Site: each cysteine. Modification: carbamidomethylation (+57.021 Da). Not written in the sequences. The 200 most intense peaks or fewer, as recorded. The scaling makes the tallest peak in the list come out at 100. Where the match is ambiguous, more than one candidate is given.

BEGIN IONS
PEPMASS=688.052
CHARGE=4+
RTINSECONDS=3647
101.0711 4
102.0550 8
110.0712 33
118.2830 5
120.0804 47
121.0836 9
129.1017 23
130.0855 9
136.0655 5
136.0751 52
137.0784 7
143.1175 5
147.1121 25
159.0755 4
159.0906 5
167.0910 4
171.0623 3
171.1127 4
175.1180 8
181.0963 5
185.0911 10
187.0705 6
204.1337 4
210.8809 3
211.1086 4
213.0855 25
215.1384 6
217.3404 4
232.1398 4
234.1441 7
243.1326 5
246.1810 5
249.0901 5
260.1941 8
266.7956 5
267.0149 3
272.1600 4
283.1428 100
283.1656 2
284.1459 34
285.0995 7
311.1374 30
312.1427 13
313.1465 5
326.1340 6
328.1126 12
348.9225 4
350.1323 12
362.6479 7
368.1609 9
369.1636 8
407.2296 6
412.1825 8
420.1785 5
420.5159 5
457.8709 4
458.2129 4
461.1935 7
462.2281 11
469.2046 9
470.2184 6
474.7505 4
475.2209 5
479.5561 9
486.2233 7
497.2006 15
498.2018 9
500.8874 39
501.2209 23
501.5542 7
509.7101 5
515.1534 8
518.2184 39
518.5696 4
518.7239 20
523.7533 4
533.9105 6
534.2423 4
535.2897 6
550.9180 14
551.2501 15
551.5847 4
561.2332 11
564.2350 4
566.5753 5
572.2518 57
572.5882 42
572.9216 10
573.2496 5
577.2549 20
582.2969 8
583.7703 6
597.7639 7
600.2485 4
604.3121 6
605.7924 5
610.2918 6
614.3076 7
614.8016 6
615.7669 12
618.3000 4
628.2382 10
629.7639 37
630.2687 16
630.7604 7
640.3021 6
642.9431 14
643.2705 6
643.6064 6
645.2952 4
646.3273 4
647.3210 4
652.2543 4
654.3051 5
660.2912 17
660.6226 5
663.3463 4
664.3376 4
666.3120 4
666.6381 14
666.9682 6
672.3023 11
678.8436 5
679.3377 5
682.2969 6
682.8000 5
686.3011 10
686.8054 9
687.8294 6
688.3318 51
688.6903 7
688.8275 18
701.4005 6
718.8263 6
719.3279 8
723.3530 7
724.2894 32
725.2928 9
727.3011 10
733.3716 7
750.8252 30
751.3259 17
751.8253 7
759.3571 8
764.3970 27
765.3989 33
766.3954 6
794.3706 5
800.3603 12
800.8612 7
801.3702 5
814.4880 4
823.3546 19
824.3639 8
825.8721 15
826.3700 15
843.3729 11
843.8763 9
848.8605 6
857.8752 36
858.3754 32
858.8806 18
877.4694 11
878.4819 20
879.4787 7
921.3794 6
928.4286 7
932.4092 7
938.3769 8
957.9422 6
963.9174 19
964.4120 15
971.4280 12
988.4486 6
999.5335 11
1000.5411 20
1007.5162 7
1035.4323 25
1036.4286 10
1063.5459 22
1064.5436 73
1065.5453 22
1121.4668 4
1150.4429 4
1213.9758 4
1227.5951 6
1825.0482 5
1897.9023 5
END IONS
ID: HM[Oxidation]DDLVGHAEHLEVDPDVM[Oxidation]DNNSK (secure, 99%)
Chemical formula: C112H173N33O44S2
Theoretical neutral mass: 2748.1756 Da
Bond coverage: 18 of 23
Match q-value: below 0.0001
Protein: glutamate synthase (NADH) (Mp_1g25420, A0AAF6AU64)
Position in protein: 1344-1367
Interpreted peaks: y1 at 147.1121 | y2 at 234.1441 | y4 at 462.2281 | y5 at 577.2549 | y6 at 724.2894 | y6^2+ at 362.6479 | y7 at 823.3546 | y7^2+ at 412.1825 | y8 at 938.3769 | y9 at 1035.4323 | y9^2+ at 518.2184 | b2 at 285.0995 | b4 at 515.1534 | b5 at 628.2382 | b6 at 727.3011 | b8 at 921.3794 | b8^2+ at 461.1935 | b10 at 1121.4668 | b10^2+ at 561.2332 | b11^2+ at 629.7639 | b11^3+ at 420.1785 | b12^2+ at 686.3011 | b12^3+ at 457.8709 | b13^2+ at 750.8252 | b13^3+ at 500.8874 | b14^2+ at 800.3603 | b14^3+ at 533.9105 | b15^2+ at 857.8752 | b15^3+ at 572.2518 | b17^2+ at 963.9174 | b17^3+ at 642.9431 | y1-H2O at 129.1017 | y1-NH3 at 130.0855 | y6-CH4SO at 660.2912 | y7-CH4SO at 759.3571 | y9-CH4SO^2+ at 486.2233 | y9-NH3^2+ at 509.7101 | b5-CH4SO at 564.2350 | b9-CH4SO at 928.4286 | b15-H2O^2+ at 848.8605 | int DPD at 328.1126 | imm(E) at 102.0550 | imm(H) at 110.0712 | b11^3+ isotope at 420.5159 | b13^3+ isotope at 501.2209 | b13^3+ 2nd isotope at 501.5542 | y9^2+ isotope at 518.7239 | b14^3+ isotope at 534.2423 | b15^3+ isotope at 572.5882 | b15^3+ 2nd isotope at 572.9216 | b11^2+ isotope at 630.2687 | b12^2+ isotope at 686.8054 | y6 isotope at 725.2928 | b13^2+ isotope at 751.3259 | b13^2+ 2nd isotope at 751.8253 | b14^2+ isotope at 800.8612 | b14^2+ 2nd isotope at 801.3702 | y7 isotope at 824.3639 | b15^2+ isotope at 858.3754 | b15^2+ 2nd isotope at 858.8806 | b17^2+ isotope at 964.4120 | y9 isotope at 1036.4286
Likely co-fragmented peptide: FYGEITQQM[Oxidation]LK, charge 2, m/z 687.34; its peaks: y2 at 260.1941 | b2 at 311.1374 | b3 at 368.1609 | y3 at 407.2296 | b4 at 497.2006 | y4 at 535.2897 | y5 at 663.3463 | y6 at 764.3970 | y9 at 1063.5459

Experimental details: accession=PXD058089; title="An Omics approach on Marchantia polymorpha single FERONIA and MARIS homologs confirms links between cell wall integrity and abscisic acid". The sample is from Marchantia polymorpha. Sample conditions: run type: fraction series; material: thallus with rhizoids; pooled conditions: Tak-1, Tak-2, Mpfer-1, Mpmri-1; extract: strong cation exchange fractionation; fraction: SCX fraction 8. The protease used was trypsin. Acquisition details: instrument Q Exactive Plus, fragmentation HCD.